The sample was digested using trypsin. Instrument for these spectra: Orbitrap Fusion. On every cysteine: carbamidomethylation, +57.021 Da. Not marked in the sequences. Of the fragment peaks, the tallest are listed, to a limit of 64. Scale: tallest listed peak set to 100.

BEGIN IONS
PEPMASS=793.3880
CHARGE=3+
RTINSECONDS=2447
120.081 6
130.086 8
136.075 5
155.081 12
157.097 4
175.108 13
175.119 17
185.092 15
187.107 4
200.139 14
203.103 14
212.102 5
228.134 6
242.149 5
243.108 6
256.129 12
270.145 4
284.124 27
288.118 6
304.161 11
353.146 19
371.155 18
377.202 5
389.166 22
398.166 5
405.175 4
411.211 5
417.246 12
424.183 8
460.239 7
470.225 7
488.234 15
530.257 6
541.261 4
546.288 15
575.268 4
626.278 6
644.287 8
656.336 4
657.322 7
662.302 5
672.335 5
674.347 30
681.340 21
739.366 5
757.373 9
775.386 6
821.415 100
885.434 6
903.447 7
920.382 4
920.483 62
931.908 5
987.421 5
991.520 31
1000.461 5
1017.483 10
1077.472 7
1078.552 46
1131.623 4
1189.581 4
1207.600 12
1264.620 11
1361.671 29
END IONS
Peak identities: y1 +R 175.119; y2 +E 304.161; y3 +L 417.246; y4 +E 546.288; y5 +Q 674.347; y6 +F 821.415; y6++ 411.211; y7 +V 920.483; y8 +A 991.520; y9 +S 1078.552; y10 +E 1207.600; y11 +G 1264.620; y12 +P 1361.671; y12++ 681.340; b2 +TT 203.103; b4 +AD 389.166; b5 +V 488.234; b6 +S 575.268; b7 +S 662.302; b8 +L 775.386; b9 +Q 903.447; b10 +N 1017.483; y5-H2O 656.336; y5-NH3 657.322; y10-H2O 1189.581; y12-H2O++ 672.335; b2-H2O 185.092; b3-H2O 256.129; b4-H2O 371.155; b5-H2O 470.225; b7-H2O 644.287; b8-H2O 757.373; b9-H2O 885.434; b10-NH3 1000.461; a2 175.108; a5 460.239; PG internal 155.081; VS internal 187.107; NP internal 212.102; LQ internal 242.149; QN internal 243.108; PGE internal 284.124; TAD internal 288.118; NPGE internal 398.166; FQE internal 405.175; PGESAV internal 541.261; F immonium 120.081
Assignment: TTADVSSLQNPGESAVFQELER [0.99]
Modified residues: none | Elemental formula: C100H160N28O39 | Mass error: +1.0 ppm | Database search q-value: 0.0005